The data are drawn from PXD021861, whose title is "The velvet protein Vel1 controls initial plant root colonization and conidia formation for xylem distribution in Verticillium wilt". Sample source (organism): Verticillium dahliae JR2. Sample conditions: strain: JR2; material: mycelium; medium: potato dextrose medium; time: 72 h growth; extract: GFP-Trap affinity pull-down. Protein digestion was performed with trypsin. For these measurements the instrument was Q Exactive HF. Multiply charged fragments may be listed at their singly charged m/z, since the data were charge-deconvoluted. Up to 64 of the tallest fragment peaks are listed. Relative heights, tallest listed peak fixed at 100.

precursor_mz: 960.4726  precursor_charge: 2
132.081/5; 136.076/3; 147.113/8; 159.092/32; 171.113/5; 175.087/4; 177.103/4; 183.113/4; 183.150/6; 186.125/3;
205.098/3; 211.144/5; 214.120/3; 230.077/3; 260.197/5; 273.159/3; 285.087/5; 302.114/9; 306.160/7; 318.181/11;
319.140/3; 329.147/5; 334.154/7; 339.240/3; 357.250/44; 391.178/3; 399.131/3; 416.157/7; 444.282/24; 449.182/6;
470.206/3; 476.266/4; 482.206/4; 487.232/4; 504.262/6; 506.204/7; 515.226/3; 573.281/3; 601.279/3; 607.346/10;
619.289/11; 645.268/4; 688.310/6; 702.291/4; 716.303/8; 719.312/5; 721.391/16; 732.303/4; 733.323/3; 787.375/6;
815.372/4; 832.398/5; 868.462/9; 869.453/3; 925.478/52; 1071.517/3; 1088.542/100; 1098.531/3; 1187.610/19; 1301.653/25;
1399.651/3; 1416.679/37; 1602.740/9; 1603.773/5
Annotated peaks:
ion	m/z
y1 +K	147.113
y2 +L	260.197
y3 +P	357.250
y4 +S	444.282
y5 +Y	607.346
y6 +N	721.391
y7 +F	868.462
y8 +G	925.478
y9 +Y	1088.542
y10 +V	1187.610
y11 +N	1301.653
y12 +D	1416.679
b2 +IG	171.113
b3 +F	318.181
b4 +W	504.262
b5 +D	619.289
b7 +NV	832.398
y3-H2O	339.240
y9-NH3	1071.517
y12-NH3	1399.651
b5-H2O	601.279
b6-NH3	716.303
b7-NH3	815.372
a4	476.266
internal GF-CO	177.103
internal PL-CO	183.150
internal NV-CO	186.125
internal GF	205.098
internal PL	211.144
internal NV	214.120
internal DN	230.077
internal WD	302.114
internal FW-CO	306.160
internal GFN	319.140
internal DNV	329.147
internal FW	334.154
internal GFW	391.178
internal WDN	416.157
internal FWD	449.182
internal YGFN	482.206
internal GFWD	506.204
internal WDNV	515.226
immonium Y	136.076
immonium W	159.092
Sequences that fit:
1. IGFWDNVYGFNYSPLK [almost certain, 99%]
Mods: none
Chemical formula: C94H126N20O24
Mass error: +2.7 ppm
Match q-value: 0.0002
Precursor neutral mass: 1918.931 Da